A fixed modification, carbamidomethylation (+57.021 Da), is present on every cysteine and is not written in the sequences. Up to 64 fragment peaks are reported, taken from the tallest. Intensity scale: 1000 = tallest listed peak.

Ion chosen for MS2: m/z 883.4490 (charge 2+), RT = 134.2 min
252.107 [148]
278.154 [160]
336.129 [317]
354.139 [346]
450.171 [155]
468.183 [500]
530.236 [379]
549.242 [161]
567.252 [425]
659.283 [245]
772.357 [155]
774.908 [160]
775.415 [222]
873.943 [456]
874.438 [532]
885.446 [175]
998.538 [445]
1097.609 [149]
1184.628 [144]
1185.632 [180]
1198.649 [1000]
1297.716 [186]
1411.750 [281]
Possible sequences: {"ESHNVTVLLIEHDMK as its M+1 isotope": "very likely"}
Mods: none; Elemental formula: C76H125N21O25S; Cleavages seen: 11 of 14; Order not shown by the fragments: E1-S2, H12-D13, M14-K15
Peak assignments:
252.11 int HN
278.15 y2
336.13 b3-H2O
354.14 b3
450.17 b4-H2O
468.18 b4
530.24 y4
549.24 b5-H2O
567.25 b5
659.28 y5
772.36 y6
774.91 y13²⁺
775.42 y13²⁺ iso1
873.94 prec-H2O²⁺
874.44 prec-NH3²⁺
885.45 y7
998.54 y8
1097.61 y9
1198.65 y10
1297.72 y11
1411.75 y12

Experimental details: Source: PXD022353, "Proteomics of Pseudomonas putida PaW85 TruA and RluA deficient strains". The sample was obtained from Pseudomonas putida KT2440. Conditions of this sample: strain: PaW85 (KT2440 isogenic); material: whole cells; genotype: rluA deletion; medium: M9 glucose + casamino acids; time: mid-log phase. Cleaved with trypsin. Instrument | LTQ Orbitrap XL.